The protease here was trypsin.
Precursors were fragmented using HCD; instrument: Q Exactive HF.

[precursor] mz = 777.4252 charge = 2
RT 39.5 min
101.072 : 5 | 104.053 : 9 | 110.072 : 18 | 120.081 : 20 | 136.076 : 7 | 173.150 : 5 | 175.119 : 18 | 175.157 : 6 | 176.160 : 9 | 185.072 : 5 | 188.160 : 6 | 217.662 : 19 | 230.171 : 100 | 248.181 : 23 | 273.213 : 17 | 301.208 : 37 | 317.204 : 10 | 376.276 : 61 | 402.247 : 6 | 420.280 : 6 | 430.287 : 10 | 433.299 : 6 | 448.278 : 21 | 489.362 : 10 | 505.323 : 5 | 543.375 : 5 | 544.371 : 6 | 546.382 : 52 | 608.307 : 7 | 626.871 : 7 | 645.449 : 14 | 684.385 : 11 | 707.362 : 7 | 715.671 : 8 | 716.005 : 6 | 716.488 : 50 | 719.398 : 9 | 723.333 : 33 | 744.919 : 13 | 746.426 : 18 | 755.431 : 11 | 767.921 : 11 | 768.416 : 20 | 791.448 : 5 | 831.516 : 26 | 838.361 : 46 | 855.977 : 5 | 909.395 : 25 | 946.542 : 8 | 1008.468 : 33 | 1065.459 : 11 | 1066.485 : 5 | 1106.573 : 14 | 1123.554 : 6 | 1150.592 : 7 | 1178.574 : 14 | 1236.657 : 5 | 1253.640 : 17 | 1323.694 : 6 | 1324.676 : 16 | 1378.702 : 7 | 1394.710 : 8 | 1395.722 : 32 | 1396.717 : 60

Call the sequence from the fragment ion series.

Precursor: m/z 777.4252; charge: 2+; neutral mass: 1552.836 Da.

In the y series, reading runs from the C-terminus and begins at water plus a proton (19.018):
y1 376.276: +357.258 = K(+229.16)
y2 489.362: +113.086 = L/I
y3 546.382: +57.020 = G
y4 645.449: +99.067 = V
y5 716.488: +71.039 = A
y6 831.516: +115.028 = D
y7 946.542: +115.026 = D
y8 1106.573: +160.031 = C(+57.02)
y9 1253.640: +147.067 = F
MH+ minus the last y ion: 300.20 = A with the terminal +229.16

b ladder from the N-terminus, baseline proton = 1.007:
b1 301.208: +300.201 = A with the terminal +229.16
b2 448.278: +147.070 = F
b3 608.307: +160.029 = C(+57.02)
b4 723.333: +115.026 = D
b5 838.361: +115.028 = D
b6 909.395: +71.034 = A
b7 1008.468: +99.073 = V
b9 1178.574: +170.106 = maybe A + V, or G + L/I; order not shown
From the last b ion to the whole peptide (MH+, less water): 357.26 = K(+229.16)

matched_peptide = (+229.16)-AFC(+57.02)DDAVGLK(+229.16); calculated_mass = 1552.833 Da. The masses do not tell L from I, so that choice is not read from the ladders.

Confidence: confident, 99%
Explained peaks:
* 120.081 = imm. F
* 230.171 = intact tag
* 273.213 = a1
* 301.208 = b1
* 376.276 = y1
* 420.280 = a2
* 448.278 = b2
* 489.362 = y2
* 546.382 = y3
* 608.307 = b3
* 645.449 = y4
* 716.488 = y5
* 723.333 = b4
* 768.416 = p-H2O++
* 831.516 = y6
* 838.361 = b5
* 909.395 = b6
* 946.542 = y7
* 1008.468 = b7
* 1106.573 = y8
* 1178.574 = b9
* 1253.640 = y9